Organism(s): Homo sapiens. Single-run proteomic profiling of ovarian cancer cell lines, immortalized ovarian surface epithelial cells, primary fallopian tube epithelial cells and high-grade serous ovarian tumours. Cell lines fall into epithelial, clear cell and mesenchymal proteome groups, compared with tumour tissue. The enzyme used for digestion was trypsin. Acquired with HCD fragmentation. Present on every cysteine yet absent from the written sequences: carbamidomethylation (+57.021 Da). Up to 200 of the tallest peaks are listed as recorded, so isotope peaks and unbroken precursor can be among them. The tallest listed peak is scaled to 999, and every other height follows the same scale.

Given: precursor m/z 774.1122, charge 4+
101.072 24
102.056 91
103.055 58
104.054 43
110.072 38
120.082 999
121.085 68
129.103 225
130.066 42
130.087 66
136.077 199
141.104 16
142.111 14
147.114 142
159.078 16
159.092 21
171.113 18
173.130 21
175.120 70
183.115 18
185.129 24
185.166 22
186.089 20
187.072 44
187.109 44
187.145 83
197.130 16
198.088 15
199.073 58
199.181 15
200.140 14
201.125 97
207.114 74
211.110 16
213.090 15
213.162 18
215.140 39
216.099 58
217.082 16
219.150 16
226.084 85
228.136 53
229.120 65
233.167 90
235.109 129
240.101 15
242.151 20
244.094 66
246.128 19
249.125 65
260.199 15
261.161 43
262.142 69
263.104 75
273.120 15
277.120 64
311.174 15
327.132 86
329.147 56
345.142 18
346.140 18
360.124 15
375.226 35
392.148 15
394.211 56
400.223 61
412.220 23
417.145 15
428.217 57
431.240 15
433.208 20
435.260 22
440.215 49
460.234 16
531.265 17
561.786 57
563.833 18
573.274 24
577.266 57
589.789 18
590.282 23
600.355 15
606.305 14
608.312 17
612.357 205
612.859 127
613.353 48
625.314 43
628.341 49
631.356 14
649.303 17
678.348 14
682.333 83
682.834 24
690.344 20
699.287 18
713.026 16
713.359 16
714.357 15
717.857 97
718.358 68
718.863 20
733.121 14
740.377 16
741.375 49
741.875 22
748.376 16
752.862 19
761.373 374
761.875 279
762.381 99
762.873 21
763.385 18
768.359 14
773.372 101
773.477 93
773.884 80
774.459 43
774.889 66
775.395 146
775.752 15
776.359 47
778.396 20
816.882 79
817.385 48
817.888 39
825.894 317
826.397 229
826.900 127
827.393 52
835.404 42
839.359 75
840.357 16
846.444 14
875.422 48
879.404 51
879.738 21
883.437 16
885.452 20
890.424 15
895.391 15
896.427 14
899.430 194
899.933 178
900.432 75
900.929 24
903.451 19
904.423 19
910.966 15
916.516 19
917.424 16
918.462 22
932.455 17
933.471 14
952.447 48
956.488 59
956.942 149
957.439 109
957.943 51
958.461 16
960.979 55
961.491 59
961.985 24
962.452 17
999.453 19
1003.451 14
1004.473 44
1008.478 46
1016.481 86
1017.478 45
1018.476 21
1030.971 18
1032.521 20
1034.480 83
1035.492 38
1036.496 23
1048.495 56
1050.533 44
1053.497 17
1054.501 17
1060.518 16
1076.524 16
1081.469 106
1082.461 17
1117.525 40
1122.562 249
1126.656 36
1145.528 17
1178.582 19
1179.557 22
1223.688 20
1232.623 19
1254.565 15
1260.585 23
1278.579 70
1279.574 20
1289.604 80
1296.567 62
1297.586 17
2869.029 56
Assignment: ENTIKFEGDFDFESANAQFNREELDK, 0.99
Mods: none
Matched intensity: 57%
Bonds covered: 19 of 25
Order not fixed by the main ion series: E1-N2, F6-G8, N20-E23
What each peak is:
imm(Q)	101.072
a1	102.056
imm(F)	120.082
imm(F) M+1	121.085
y1-H2O	129.103
y1-NH3	130.087
y1	147.114
int. SA	159.078
int. AN	186.089
int. EG	187.072
int. TI-CO	187.145
int. TI-H2O	197.130
int. ES-H2O	199.073
int. LD-CO	201.125
int. TI	215.140
a2	216.099
int. ES	217.082
b2-H2O	226.084
int. LD	229.120
int. DF-CO	235.109
b2	244.094
int. FE-CO	249.125
y2	262.142
int. DF	263.104
int. SAN	273.120
int. FE	277.120
b3-H2O	327.132
b3	345.142
y3	375.226
int. DFE	392.148
b4-H2O	440.215
b8^2	460.234
y9^2	589.789
y10^2	625.314
y11^2	682.333
y11^2 M+1	682.834
y12^2	717.857
y12^2 M+1	718.358
y12^2 M+2	718.863
y13-NH3^2	752.862
y13^2	761.373
y13^2 M+1	761.875
y13^2 M+2	762.381
y14-H2O^2	816.882
y14-H2O^2 M+1	817.385
y14-H2O^2 M+2	817.888
y14^2	825.894
y14^2 M+1	826.397
y14^2 M+2	826.900
y22^3	879.404
y22^3 M+1	879.738
y7-H2O	885.452
y15-H2O^2	890.424
y15^2	899.430
y15^2 M+1	899.933
y15^2 M+2	900.432
y15^2 M+3	900.929
y7	903.451
y16^2	956.942
y16^2 M+1	957.439
y16^2 M+2	957.943
b9-H2O	1016.481
b9-H2O M+1	1017.478
b9-H2O M+2	1018.476
y8-H2O	1032.521
b9	1034.480
b9 M+1	1035.492
b9 M+2	1036.496
y8	1050.533
y9	1178.582
y21^2	1254.565
b11-H2O	1278.579
b11-H2O M+1	1279.574
b11	1296.567